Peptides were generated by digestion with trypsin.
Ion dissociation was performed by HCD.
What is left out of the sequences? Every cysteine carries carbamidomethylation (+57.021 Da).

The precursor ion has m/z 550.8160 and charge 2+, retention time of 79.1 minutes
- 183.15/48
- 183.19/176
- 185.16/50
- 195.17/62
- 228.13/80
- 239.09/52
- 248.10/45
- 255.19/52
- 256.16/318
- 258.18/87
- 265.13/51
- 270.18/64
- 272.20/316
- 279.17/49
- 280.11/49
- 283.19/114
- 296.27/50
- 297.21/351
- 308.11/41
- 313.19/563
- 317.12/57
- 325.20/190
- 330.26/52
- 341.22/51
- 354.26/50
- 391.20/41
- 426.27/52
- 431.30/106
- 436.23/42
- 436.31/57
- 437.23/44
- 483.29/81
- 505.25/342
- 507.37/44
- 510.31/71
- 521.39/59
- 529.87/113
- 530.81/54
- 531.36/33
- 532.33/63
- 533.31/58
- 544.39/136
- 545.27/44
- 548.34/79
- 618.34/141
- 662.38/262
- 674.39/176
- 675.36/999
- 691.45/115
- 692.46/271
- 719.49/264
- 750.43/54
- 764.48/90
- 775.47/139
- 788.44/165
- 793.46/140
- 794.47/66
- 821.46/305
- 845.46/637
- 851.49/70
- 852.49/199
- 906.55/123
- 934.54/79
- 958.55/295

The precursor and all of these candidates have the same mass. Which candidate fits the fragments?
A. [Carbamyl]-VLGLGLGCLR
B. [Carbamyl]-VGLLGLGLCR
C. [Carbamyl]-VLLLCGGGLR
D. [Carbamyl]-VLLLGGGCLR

A

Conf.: firm
Fragment matches:
228.13 internal GLG
256.16 b2+
313.19 b3+
341.22 internal LGLG
426.27 b4+
483.29 b5+
505.25 y4+
618.34 y5+
675.36 y6+
788.44 y7+
845.46 y8+
958.55 y9+